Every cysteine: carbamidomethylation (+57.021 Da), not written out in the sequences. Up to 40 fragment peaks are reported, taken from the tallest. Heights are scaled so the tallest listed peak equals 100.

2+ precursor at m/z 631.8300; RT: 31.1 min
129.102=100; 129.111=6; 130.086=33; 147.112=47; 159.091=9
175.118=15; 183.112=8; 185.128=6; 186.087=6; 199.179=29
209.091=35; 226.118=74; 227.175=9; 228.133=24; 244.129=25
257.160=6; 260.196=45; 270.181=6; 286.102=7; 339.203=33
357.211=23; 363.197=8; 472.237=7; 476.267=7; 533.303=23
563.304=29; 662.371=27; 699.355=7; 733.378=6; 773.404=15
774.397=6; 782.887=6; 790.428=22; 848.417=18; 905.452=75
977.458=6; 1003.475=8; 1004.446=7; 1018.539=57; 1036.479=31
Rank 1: DKLDQVSSEIK selected as M+1 (0.90)
Formula: C53H92N14O21
Matched intensity: 71%
Bonds covered: 8 of 10
Source protein: Very-long-chain 3-oxoacyl-CoA reductase (HSD17B12, Q53GQ0)
Identified fragments: y_1-H2O 129.10, y_8 905.45, b_2-H2O 226.12, y_9 1018.54, y_1 147.11, y_2 260.20, y_1-NH3 130.09, b_3-H2O 339.20, y_5 563.30, y_6 662.37, b_2 244.13, int(QV) 228.13, b_3 357.21, y_7 790.43, y_7-NH3 773.40, y_4 476.27, b_4 472.24

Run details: Material from Homo sapiens was analysed. enzyme=trypsin. Note that fragmentation was by HCD.